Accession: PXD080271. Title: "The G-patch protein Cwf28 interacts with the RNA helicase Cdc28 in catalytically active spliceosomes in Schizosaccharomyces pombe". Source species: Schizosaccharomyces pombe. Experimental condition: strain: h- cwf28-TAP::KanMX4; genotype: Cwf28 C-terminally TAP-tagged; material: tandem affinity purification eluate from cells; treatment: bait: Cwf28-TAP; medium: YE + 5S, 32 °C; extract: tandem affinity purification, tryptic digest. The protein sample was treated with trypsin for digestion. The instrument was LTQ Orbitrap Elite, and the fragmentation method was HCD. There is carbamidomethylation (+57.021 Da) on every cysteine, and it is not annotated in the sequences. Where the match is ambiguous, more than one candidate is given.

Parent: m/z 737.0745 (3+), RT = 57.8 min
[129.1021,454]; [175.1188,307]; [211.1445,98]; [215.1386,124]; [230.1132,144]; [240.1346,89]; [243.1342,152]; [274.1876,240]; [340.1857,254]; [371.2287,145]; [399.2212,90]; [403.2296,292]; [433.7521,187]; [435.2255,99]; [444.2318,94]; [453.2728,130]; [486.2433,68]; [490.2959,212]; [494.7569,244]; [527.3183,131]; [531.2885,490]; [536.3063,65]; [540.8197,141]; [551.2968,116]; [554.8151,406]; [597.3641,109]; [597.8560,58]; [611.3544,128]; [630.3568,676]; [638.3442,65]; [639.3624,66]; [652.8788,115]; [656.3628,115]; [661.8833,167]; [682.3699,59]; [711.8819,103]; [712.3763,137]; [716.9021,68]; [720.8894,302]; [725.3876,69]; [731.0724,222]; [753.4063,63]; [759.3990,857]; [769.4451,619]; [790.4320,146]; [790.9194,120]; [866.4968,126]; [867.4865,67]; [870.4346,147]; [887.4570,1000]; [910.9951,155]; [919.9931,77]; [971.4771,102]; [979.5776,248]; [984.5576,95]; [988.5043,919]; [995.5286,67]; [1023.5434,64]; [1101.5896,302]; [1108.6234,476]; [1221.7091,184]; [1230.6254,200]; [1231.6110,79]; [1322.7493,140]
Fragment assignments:
m/z 887.4570: y7
m/z 988.5043: y8
m/z 759.3990: y6
m/z 630.3568: y5
m/z 769.4451: b7
m/z 531.2885: y4
m/z 1108.6234: b10
m/z 554.8151: b10²⁺
m/z 175.1188: y1
m/z 1101.5896: y9
m/z 720.8894: y12²⁺
m/z 403.2296: y3
m/z 340.1857: internal PLE
m/z 979.5776: b9
m/z 494.7569: y8²⁺
m/z 274.1876: y2
m/z 731.0724: parent-H2O³⁺
m/z 490.2959: b9²⁺
m/z 1230.6254: y10
m/z 433.7521: b8²⁺
m/z 1221.7091: b11
m/z 661.8833: b12²⁺
m/z 910.9951: y16-H2O²⁺
m/z 243.1342: b2
m/z 870.4346: y7-NH3
m/z 790.4320: b14²⁺
m/z 371.2287: b3
m/z 230.1132: internal TQ
m/z 1322.7493: b12
m/z 712.3763: y12-NH3²⁺
m/z 453.2728: internal LPLE
m/z 611.3544: b11²⁺
m/z 866.4968: b8
m/z 215.1386: a2
m/z 551.2968: y9²⁺
m/z 652.8788: b12-H2O²⁺
m/z 656.3628: b6
m/z 711.8819: y12-H2O²⁺
m/z 971.4771: y8-NH3
m/z 435.2255: y7-H2O²⁺
m/z 211.1445: internal LP
m/z 444.2318: y7²⁺
m/z 399.2212: internal PSTL
m/z 919.9931: y16²⁺
m/z 716.9021: b13-H2O²⁺
m/z 486.2433: y8-NH3²⁺
m/z 638.3442: b6-H2O
Candidate: IEKPSTLPLELTQEVQEVR [very strong, 99%]
Formula: C97H165N25O33
Calculated monoisotopic mass: 2208.2002 Da
Error: +0.7 ppm
Matched intensity: 87%
Cleavages seen: 15 of 18
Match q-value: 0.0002
Organism: Schizosaccharomyces pombe
Residues whose order the peaks leave open: I1-E2, P4-T6